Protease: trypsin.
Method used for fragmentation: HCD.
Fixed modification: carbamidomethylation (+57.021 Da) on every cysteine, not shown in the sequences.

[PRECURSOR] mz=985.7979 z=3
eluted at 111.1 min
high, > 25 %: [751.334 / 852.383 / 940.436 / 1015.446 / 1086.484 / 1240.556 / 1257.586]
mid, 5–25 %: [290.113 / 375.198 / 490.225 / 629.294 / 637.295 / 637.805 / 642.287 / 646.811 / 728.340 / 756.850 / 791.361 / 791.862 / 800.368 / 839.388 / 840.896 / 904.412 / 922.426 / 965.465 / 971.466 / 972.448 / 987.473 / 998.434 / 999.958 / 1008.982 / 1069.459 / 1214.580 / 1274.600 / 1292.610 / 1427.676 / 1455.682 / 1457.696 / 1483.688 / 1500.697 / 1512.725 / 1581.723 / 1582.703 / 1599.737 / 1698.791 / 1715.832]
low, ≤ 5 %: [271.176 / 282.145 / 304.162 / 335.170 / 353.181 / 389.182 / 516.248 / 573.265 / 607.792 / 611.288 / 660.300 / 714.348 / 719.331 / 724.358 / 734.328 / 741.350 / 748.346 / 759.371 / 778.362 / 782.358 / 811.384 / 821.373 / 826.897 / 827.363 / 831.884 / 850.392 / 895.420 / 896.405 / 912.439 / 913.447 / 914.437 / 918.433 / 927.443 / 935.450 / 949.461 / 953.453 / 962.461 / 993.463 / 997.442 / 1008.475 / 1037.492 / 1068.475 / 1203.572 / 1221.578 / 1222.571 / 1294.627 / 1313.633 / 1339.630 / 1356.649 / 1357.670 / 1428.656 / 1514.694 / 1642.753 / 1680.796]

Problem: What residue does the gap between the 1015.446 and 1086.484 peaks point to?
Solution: Difference 71.038, in line with alanine (A) (residue mass 71.037).

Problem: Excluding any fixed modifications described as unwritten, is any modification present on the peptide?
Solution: Yes. What should be reported: carbamylation on K18.

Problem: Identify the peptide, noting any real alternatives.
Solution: {"LSLEGDHSTPPSAYGSVK[Carbamyl]AYTNFDAER": 0.99}

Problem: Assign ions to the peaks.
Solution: {"internal VK[Carbamyl]": 271.176, "internal PPS": 282.145, "y2": 304.162, "internal PPSA": 353.181, "y3": 375.198, "y4": 490.225, "internal PPSAY": 516.248, "internal PPSAYG": 573.265, "b12^2": 611.288, "y10^2": 629.294, "y5": 637.295, "b13-H2O^2": 637.805, "b13^2": 646.811, "b14-H2O^2": 719.331, "b14^2": 728.340, "y6": 751.334, "b15^2": 756.850, "b16-H2O^2": 791.361, "b16-H2O^2 isotope": 791.862, "b16^2": 800.368, "b8-H2O": 821.373, "b8": 839.388, "b17-H2O^2": 840.896, "y7": 852.383, "a9": 912.439, "a9 isotope": 913.447, "b9-H2O": 922.426, "b18^2": 935.450, "b9": 940.436, "b19-NH3^2": 962.461, "y8-H2O": 997.442, "y18-NH3^2": 999.958, "y18^2": 1008.475, "y18^2 isotope": 1008.982, "y8": 1015.446, "b10": 1037.492, "y9-H2O": 1068.475, "y9-NH3": 1069.459, "y9": 1086.484, "b12-H2O": 1203.572, "b12": 1221.578, "b12 isotope": 1222.571, "y10-NH3": 1240.556, "y10": 1257.586, "b13-H2O": 1274.600, "b13": 1292.610, "y11-NH3": 1339.630, "y11": 1356.649, "a14": 1427.676, "b14": 1455.682, "y13-NH3": 1483.688, "y13": 1500.697, "b16-H2O": 1581.723, "b16": 1599.737, "b17-H2O": 1680.796, "b17": 1698.791}

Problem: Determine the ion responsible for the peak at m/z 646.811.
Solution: m/z 646.811 represents b13^2, namely the first 13 residues (LSLEGDHSTPPSA), charge 2+.

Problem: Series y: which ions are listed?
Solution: y2, y3, y4, y5, y6, y7, y8, y9, y10, y11, y13 and y18.